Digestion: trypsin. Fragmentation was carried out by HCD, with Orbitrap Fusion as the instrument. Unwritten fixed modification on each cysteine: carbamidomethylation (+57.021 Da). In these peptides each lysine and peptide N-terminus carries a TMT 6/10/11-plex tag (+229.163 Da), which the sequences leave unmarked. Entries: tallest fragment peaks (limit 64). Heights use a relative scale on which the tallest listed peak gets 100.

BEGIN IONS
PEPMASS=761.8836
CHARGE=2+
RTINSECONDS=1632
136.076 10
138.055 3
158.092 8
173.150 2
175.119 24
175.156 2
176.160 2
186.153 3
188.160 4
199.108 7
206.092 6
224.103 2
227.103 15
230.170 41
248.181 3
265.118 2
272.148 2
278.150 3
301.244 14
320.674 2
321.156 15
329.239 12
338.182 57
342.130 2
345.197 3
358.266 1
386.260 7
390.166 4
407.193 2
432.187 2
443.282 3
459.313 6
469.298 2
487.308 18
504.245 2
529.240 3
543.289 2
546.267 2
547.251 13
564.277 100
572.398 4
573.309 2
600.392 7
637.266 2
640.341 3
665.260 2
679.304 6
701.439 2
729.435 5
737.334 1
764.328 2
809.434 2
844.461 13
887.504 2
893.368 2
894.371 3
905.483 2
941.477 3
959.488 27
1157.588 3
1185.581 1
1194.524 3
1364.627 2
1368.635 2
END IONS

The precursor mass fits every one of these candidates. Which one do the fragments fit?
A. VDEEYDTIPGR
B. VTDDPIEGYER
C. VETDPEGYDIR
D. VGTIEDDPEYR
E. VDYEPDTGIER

Choose D, VGTIEDDPEYR.

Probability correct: 0.99
Fragment ions:
136.076	Imm-Y
158.092	y1-NH3+
175.119	y1+
199.108	int(PE-CO)
227.103	int(PE)
230.170	intact tag
301.244	a1+
321.156	y2-NH3+
329.239	b1+
338.182	y2+
342.130	int(DPE)
358.266	a2+
386.260	b2+
390.166	int(PEY)
459.313	a3+
469.298	b3-H2O+
487.308	b3+
546.267	y4-H2O+
547.251	y4-NH3+
564.277	y4+
572.398	a4+
600.392	b4+
679.304	y5+
701.439	a5+
729.435	b5+
844.461	b6+
941.477	b7-H2O+
959.488	b7+
1157.588	a9+
1185.581	b9+
1194.524	y10+
Another precursor seems to contribute: DCCVEPGSELPPAPPPSSR, 3+, precursor 761.03. Ions: y5+ 543.289, y6+ 640.341, b3+ 665.260, b4+ 764.328, b5+ 893.368, y9+ 905.483